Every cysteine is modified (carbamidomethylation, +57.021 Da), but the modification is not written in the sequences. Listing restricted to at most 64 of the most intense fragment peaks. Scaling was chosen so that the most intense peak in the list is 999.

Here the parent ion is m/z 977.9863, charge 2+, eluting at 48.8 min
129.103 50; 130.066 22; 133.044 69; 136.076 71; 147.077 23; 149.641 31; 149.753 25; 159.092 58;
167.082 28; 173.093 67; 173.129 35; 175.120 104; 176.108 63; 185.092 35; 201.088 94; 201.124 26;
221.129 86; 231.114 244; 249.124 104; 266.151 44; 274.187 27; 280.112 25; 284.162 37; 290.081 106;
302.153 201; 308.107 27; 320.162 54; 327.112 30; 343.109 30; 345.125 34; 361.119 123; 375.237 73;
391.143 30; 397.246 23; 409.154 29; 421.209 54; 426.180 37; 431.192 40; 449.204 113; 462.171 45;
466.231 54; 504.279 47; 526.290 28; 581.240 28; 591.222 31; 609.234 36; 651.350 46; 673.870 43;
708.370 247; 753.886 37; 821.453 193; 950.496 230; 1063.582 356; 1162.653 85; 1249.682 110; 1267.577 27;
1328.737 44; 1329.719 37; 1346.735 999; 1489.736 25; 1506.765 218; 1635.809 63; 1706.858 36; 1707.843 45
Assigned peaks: imm(C(cam)) 133.044, internal PS-H2O 167.082, internal TA 173.093, internal TV-CO 173.129, y1 175.120, internal PS 185.092, internal AE 201.088, internal TV 201.124, a2 221.129, b2-H2O 231.114, b2 249.124, internal PSV-H2O 266.151, y2 274.187, internal PSV 284.162, internal EC 290.081, b3-H2O 302.153, b3 320.162, internal CPS-H2O 327.112, internal AEC-H2O 343.109, internal CPS 345.125, internal AEC 361.119, y3 375.237, internal PSVL 397.246, a4 421.209, b4-H2O 431.192, b4 449.204, y4 504.279, internal PSVLE 526.290, a5 581.240, b5-H2O 591.222, b5 609.234, y5 651.350, y12 2+ 673.870, y6 708.370, y13 2+ 753.886, y7 821.453, y8 950.496, y9 1063.582, y10 1162.653, y11 1249.682, y12-H2O 1328.737, y12-NH3 1329.719, y12 1346.735, y13-NH3 1489.736, y13 1506.765, y14 1635.809, y15 1706.858
First choice: FTAECPSVLELGFETVR (0.99)
Modifications: only the fixed ones
Formula: C87H135N21O28S
Explained intensity: 88%
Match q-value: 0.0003
From protein: Beta-crystallin A4 (CRYBA4, P53673)
Protein's organism: Homo sapiens
Precursor neutral mass: 1953.958 Da
Peptide ends: one end was not made by the enzyme
Residues whose order the peaks leave open: F1-T2

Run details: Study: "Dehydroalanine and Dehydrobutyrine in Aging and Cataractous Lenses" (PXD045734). The sample material stems from Homo sapiens. Recorded for this sample: material: lens fiber cells; extract: urea-insoluble fraction; lens region: inner nucleus. The proteins underwent trypsin digestion. Setup: Q Exactive, HCD.